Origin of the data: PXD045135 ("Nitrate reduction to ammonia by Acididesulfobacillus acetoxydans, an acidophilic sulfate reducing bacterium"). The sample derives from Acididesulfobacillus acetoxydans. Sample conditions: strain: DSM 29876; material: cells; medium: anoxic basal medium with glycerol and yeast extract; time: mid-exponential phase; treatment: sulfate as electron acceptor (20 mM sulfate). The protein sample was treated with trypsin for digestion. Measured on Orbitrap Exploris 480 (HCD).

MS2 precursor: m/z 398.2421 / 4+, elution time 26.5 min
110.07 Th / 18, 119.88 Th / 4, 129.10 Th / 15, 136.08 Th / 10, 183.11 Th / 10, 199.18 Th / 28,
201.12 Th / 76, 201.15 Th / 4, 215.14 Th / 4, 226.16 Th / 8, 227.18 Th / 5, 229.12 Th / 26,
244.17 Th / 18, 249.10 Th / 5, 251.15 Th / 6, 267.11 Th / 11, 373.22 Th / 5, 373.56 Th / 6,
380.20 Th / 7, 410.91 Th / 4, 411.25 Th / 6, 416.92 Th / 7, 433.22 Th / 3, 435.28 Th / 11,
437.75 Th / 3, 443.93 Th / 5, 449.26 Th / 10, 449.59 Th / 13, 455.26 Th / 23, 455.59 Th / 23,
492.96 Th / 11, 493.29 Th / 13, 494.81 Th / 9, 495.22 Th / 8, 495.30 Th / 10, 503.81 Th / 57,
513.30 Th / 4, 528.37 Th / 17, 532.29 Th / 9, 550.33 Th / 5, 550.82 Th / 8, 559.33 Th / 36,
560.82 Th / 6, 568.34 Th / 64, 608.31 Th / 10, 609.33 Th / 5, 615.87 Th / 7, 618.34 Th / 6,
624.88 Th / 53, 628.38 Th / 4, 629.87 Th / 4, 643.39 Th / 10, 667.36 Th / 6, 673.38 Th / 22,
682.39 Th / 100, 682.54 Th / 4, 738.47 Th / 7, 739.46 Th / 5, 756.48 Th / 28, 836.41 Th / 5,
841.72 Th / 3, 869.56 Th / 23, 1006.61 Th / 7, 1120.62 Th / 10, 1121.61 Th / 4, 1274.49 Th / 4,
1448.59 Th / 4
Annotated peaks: y2 +PK at 244.17 | y4 +RK at 528.37 | y5 +D at 643.39 | y6 +L at 756.48 | y7 +L at 869.56 | y7 2+ at 435.28 | y8 +H at 1006.61 | y8 2+ at 503.81 | y9 2+ +E at 568.34 | y10 2+ +I at 624.88 | y10 3+ at 416.92 | y11 2+ +D at 682.39 | y11 3+ at 455.26 | y12 3+ +L at 492.96 | b2 +IL at 227.18 | y1-H2O at 129.10 | y2-H2O at 226.16 | y6-H2O at 738.47 | y6-NH3 at 739.46 | y8-H2O 2+ at 494.81 | y8-NH3 2+ at 495.30 | y9-H2O 2+ at 559.33 | y10-H2O 2+ at 615.87 | y11-H2O 2+ at 673.38 | a2 at 199.18 | LD-CO internal at 201.12 | LD internal at 229.12 | EH-H2O internal at 249.10 | HL internal at 251.15 | EH internal at 267.11 | IEH internal at 380.20 | DIEH internal at 495.22 | imm(H) at 110.07 | y11 3+ 13C at 455.59 | y12 3+ 13C at 493.29
Sequences that fit: {"ILDIEHLLDRKPK": "99%"}
PTMs: none | Monoisotopic mass: 1588.9301 Da | Explained intensity: 81% | Bonds covered: 10 of 12